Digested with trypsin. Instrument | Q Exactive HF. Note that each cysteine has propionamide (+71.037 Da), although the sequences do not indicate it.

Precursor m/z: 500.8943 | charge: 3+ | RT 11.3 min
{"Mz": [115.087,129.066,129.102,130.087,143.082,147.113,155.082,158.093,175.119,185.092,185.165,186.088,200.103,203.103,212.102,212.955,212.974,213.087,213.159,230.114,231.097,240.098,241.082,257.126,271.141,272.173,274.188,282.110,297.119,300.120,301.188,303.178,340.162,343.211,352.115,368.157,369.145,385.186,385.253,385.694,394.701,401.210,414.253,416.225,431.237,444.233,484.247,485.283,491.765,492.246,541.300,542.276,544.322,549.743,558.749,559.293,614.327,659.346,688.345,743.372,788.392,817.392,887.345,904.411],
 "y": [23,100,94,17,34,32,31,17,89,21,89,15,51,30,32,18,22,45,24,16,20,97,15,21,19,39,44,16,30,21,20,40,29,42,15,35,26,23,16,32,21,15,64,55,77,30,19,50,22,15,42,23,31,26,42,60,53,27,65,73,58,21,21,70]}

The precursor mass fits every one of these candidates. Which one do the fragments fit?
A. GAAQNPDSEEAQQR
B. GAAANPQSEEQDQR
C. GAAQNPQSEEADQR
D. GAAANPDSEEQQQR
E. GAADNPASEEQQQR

D, i.e. GAAANPDSEEQQQR. Totals of matched b and y ions: 5 for A, 7 for B, 4 for C, 11 for D and 9 for E.

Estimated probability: 99%
Fragment assignments: 129.07 is b2; 158.09 is y1-NH3; 175.12 is y1; 200.10 is b3; 257.13 is AAN internal; 271.14 is b4; 282.11 is PDS-H2O internal; 300.12 is PDS internal; 303.18 is y2; 368.16 is b5-NH3; 385.19 is b5; 431.24 is y3; 549.74 is y9-H2O++; 558.75 is y9++; 559.29 is y4; 688.35 is y5; 904.41 is y7